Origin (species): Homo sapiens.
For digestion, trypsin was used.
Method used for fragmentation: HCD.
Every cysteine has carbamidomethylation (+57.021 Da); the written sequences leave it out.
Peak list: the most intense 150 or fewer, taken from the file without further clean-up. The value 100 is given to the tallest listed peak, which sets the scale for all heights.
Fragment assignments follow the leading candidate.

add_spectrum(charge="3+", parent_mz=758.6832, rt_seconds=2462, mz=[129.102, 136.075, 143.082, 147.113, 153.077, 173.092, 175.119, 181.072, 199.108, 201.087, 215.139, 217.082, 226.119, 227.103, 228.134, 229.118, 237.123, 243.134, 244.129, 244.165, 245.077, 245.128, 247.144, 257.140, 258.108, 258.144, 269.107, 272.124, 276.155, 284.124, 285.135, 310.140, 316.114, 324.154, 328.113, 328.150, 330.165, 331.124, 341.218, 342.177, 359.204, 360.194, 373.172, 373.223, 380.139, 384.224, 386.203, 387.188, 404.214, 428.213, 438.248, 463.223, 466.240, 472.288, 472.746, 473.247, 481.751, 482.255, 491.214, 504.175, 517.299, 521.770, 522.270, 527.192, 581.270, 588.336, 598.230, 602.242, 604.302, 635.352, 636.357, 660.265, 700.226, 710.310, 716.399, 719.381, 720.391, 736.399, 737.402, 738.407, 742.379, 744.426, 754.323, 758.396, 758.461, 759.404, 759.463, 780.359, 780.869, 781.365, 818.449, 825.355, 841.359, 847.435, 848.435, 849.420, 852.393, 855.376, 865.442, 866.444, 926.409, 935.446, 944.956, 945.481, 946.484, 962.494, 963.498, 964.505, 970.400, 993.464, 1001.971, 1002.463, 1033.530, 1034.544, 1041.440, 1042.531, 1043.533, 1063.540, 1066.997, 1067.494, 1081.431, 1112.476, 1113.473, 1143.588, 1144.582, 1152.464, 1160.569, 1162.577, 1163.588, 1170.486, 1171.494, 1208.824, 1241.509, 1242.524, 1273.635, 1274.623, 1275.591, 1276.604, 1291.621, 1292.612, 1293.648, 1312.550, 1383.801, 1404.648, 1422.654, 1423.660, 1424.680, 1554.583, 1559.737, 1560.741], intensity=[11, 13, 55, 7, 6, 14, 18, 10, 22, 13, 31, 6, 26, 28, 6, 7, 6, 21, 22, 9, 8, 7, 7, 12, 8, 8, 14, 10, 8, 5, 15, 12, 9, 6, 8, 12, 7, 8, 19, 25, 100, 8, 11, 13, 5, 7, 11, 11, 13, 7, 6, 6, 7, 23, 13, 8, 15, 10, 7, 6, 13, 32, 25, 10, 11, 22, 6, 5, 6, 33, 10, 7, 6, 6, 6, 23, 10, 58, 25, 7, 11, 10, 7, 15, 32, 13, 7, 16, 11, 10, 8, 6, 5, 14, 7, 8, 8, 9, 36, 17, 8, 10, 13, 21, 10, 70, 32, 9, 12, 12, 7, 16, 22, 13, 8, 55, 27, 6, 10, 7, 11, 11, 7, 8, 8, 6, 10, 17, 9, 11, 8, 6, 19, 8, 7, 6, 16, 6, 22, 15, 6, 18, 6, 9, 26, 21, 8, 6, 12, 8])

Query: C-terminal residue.
Arginine (R)

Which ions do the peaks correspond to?
175.12 y1 +R; 359.20 y3 +PS; 472.29 y4 +I; 635.35 y5 +Y; 736.40 y6 +T; 865.44 y7 +E; 962.49 y8 +P; 481.75 y8++; 1033.53 y9 +A; 1162.58 y10 +E; 1291.62 y11 +E; 1422.65 y12 +M; 780.36 y13++ +H; 1001.97 y18++; 143.08 b2 +AA; 272.12 b3 +E; 602.24 b7; 852.39 b9 +IH; 1112.48 b11 +ME; 1241.51 b12 +E; 1312.55 b13 +A; 245.13 y2-NH3; 342.18 y3-NH3; 228.13 y4-NH3++; 360.19 y6-NH3++; 847.44 y7-H2O; 472.75 y8-H2O++; 1404.65 y12-H2O; 935.45 y17-H2O++; 244.13 a3; 173.09 internal AE-CO; 199.11 internal PE-CO; 201.09 internal AE; 217.08 internal DT; 227.10 internal PE; 245.08 internal ED; 269.11 internal HM; 310.14 internal PET-H2O; 316.11 internal AED; 328.15 internal PET; 331.12 internal DTGG; 491.21 internal PETY; 527.19 internal HMEE; 604.30 internal PETYI; 136.08 Y immonium; 473.25 y8-H2O++ M+1; 482.26 y8++ M+1; 636.36 y5 M+1; 737.40 y6 M+1; 738.41 y6 M+2; 848.44 y7-H2O M+1; 866.44 y7 M+1; 963.50 y8 M+1; 964.51 y8 M+2; 1113.47 b11 M+1; 1163.59 y10 M+1; 1423.66 y12 M+1

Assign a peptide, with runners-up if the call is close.
* AAEDTGGIHMEEAPETYIPSR [firm]

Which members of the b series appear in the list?
b2, b3, b7, b9, b11, b12 and b13.